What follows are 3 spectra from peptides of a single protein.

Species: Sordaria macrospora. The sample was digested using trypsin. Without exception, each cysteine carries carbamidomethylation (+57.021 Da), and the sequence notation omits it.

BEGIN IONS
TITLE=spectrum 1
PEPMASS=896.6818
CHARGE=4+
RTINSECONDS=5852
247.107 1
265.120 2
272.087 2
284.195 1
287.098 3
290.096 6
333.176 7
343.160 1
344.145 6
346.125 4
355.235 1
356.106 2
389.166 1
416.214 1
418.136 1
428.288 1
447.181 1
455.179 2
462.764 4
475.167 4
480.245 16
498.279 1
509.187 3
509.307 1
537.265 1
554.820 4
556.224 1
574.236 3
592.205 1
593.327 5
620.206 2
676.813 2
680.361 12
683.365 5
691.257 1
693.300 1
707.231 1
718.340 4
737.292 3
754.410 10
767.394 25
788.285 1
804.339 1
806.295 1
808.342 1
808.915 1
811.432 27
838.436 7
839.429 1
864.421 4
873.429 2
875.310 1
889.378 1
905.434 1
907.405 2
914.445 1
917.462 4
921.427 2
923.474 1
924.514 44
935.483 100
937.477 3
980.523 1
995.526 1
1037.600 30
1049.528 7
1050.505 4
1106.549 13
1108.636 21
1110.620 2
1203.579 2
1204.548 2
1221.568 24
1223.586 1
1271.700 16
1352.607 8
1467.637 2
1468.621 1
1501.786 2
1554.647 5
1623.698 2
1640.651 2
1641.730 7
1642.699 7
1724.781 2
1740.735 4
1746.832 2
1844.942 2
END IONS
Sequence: KASEGPLAGILAYTEDEVVSSDMNGNPASSIFDAK (prob. 0.99)
Peak labels:
247.107 → int. YT-H2O
265.120 → int. YT
272.087 → int. SSD-H2O
284.195 → int. GIL
290.096 → int. SSD
333.176 → y3
343.160 → int. PASS
344.145 → int. DEV
346.125 → int. TED
355.235 → int. LAGI
389.166 → int. VSSD
416.214 → b4
418.136 → int. DMNG
462.764 → b10^2
475.167 → int. TEDE
480.245 → y4
509.187 → int. YTED
554.820 → b12^2
593.327 → y5
680.361 → y6
754.410 → b8
767.394 → y7
808.915 → b16^2
811.432 → b9
838.436 → y8
864.421 → b17-H2O^2
873.429 → b17^2
924.514 → b10
935.483 → y9
1037.600 → b11
1049.528 → y10
1106.549 → y11
1108.636 → b12
1271.700 → b13
1501.786 → b15
1623.698 → y16-NH3
1844.942 → b18

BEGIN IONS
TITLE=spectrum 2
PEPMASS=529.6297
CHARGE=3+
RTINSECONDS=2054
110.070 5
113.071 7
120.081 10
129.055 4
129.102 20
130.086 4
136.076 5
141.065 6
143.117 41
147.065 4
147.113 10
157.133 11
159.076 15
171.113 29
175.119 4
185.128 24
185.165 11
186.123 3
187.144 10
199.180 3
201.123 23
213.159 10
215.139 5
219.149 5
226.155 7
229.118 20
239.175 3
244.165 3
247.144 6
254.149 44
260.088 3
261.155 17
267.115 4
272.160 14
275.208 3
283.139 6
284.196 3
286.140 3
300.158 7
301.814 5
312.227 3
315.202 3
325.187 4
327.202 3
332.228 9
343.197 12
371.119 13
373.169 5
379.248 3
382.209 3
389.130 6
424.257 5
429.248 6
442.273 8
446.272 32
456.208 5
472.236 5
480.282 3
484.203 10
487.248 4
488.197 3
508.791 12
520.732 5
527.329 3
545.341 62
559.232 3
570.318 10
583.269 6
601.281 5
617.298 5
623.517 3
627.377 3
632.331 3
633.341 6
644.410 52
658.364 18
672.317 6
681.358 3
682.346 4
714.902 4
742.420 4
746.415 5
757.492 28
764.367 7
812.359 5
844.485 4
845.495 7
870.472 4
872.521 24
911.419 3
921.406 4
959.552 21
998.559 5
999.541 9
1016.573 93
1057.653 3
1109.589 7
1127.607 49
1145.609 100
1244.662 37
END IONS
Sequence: GTIAVEGSDLVVNGKK (prob. 0.99)
Peak labels:
129.102 → y1-H2O
130.086 → y1-NH3
141.065 → b2-H2O
143.117 → int. AV-CO
147.113 → y1
157.133 → int. IA-CO
159.076 → b2
171.113 → int. AV
185.128 → int. IA
185.165 → int. LV-CO
186.123 → int. GK
187.144 → int. TI-CO
201.123 → int. VE-CO
213.159 → int. LV
215.139 → int. TI
229.118 → int. VE
244.165 → a3
254.149 → b3-H2O
260.088 → int. GSD
272.160 → b3
275.208 → y2
284.196 → int. IAV
286.140 → int. VEG
312.227 → int. LVV
315.202 → y3-NH3
325.187 → b4-H2O
332.228 → y3
343.197 → b4
373.169 → int. VEGS
379.248 → y7^2
389.130 → int. EGSD
424.257 → b5-H2O
429.248 → y4-NH3
446.272 → y4
480.282 → y9^2
508.791 → y10^2
545.341 → y5
627.377 → y6-NH3
644.410 → y6
658.364 → y13^2
714.902 → y14^2
757.492 → y7
872.521 → y8
959.552 → y9
998.559 → y10-H2O
999.541 → y10-NH3
1016.573 → y10
1127.607 → y11-H2O
1145.609 → y11

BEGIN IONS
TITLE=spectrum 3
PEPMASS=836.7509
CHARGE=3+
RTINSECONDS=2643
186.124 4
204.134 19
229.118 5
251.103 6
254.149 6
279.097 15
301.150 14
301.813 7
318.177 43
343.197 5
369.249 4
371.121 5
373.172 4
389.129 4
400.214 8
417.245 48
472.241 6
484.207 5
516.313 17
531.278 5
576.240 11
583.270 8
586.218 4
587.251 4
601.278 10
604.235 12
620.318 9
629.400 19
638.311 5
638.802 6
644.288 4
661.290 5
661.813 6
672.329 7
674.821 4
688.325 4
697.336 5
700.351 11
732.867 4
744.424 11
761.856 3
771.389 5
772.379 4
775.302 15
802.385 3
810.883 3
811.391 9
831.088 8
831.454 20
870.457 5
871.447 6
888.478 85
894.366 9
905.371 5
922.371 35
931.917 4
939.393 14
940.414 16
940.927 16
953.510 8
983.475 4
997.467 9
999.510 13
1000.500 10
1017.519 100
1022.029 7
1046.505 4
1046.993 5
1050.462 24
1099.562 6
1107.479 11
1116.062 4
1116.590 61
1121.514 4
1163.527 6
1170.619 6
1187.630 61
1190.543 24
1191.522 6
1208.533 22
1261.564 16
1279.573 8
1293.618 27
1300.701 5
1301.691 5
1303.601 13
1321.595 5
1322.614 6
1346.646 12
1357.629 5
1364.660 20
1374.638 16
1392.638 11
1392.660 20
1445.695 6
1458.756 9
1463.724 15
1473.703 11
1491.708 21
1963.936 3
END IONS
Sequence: YDSTHGNFKGTIAVEGSDLVVNGK (prob. 0.99)
Peak labels:
186.124 → y2-H2O
204.134 → y2
229.118 → int. VE
251.103 → a2
279.097 → b2
301.150 → y3-NH3
318.177 → y3
343.197 → int. GTIA
373.172 → int. VEGS
389.129 → int. EGSD
400.214 → y4-NH3
417.245 → y4
516.313 → y5
576.240 → a5
586.218 → b5-H2O
604.235 → b5
629.400 → y6
688.325 → b13-NH3^2
744.424 → y7
775.302 → b7
802.385 → b15-NH3^2
810.883 → b15^2
831.454 → y8
870.457 → y9-H2O
871.447 → y9-NH3
888.478 → y9
922.371 → b8
931.917 → b18-NH3^2
940.414 → b18^2
999.510 → y10-H2O
1000.500 → y10-NH3
1017.519 → y10
1046.505 → b20^2
1050.462 → b9
1099.562 → y11-NH3
1107.479 → b10
1116.590 → y11
1187.630 → y12
1191.522 → b11-NH3
1208.533 → b11
1293.618 → a12
1300.701 → y13
1303.601 → b12-H2O
1321.595 → b12
1364.660 → a13
1374.638 → b13-H2O
1392.660 → b13
1458.756 → y15
1463.724 → a14
1473.703 → b14-H2O
1491.708 → b14

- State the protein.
  Glyceraldehyde-3-phosphate dehydrogenase (GPD, Q8WZN0).

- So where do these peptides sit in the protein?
  YDSTHGNFKGTIAVEGSDLVVNGK (48-71), GTIAVEGSDLVVNGKK (57-72), KASEGPLAGILAYTEDEVVSSDMNGNPASSIFDAK (263-297).

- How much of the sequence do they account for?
  That is 60 of 338 residues, so 18%.